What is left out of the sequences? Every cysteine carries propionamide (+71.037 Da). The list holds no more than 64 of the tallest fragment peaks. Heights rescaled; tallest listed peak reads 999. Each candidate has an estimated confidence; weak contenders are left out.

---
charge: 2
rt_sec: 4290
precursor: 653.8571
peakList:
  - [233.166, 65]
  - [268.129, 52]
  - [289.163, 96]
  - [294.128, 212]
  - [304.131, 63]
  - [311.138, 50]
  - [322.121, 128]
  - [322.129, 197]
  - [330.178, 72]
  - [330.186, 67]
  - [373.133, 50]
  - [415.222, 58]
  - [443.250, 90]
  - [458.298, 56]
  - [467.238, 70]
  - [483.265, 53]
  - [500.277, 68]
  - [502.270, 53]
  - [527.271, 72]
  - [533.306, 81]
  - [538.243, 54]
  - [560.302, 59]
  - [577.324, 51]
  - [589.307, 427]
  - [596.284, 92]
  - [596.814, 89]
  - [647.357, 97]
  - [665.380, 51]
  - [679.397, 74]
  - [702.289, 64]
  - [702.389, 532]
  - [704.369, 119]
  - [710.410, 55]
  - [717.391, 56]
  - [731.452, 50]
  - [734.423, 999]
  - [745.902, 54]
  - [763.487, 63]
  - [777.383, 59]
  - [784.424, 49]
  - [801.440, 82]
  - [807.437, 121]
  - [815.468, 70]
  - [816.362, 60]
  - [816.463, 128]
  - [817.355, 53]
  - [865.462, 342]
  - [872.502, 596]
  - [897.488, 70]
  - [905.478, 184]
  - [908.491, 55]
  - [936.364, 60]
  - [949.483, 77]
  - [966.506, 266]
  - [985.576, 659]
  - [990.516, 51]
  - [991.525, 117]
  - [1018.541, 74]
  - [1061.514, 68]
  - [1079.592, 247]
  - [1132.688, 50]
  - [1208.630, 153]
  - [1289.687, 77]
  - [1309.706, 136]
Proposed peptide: FCLGLLSNVNR (99%)
Modified residues: only the fixed ones; Chemical formula: C57H95N17O16S; Theoretical neutral mass: 1305.6863 Da; Error: +10.2 ppm; Intensity explained: 33%; Order not fixed by the main ion series: F1-C2, N8-V9, N10-R11
Interpreted peaks: 289.163 (y2) | 294.128 (a2) | 322.121 (b2) | 502.270 (y4) | 589.307 (y5) | 702.389 (y6) | 815.468 (y7) | 872.502 (y8) | 985.576 (y9) | 1018.541 (b9)

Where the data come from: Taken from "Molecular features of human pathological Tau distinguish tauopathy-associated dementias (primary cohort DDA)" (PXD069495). The sample was obtained from Homo sapiens. The protein sample was treated with trypsin for digestion. The mass spectrometer was timsTOF Pro.